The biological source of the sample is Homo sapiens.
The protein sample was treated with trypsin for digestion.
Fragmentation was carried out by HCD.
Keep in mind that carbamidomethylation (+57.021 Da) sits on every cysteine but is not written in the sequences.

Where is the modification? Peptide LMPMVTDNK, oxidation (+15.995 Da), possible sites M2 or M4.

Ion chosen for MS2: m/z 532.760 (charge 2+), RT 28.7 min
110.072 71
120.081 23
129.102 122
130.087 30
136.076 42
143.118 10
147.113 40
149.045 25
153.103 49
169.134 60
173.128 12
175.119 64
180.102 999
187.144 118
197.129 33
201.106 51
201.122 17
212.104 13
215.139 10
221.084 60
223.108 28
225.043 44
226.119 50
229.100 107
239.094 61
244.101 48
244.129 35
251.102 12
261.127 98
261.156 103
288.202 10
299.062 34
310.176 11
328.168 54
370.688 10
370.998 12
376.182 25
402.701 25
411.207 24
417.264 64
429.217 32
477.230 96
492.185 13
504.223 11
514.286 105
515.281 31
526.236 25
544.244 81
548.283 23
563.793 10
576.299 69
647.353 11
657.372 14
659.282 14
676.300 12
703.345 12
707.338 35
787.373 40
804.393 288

The modification is assigned to M2: LM[Oxidation]PMVTDNK. The ions b2 at 261.127, y6 at 707.338 and y7 at 804.393 fit M2 and not M4.

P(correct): 0.99
Fragment matches: y1 (147.113) | y2 (261.156) | y3 (376.182) | y4 (477.230) | y5 (576.299) | y6 (707.338) | y7 (804.393) | y7 2+ (402.701) | b2 (261.127) | y1-H2O (129.102) | y1-NH3 (130.087) | y2-NH3 (244.129) | y7-NH3 (787.373) | b2-CH4SO (197.129) | internal PMV (328.168) | internal PMVT (429.217) | internal PMVTD (544.244)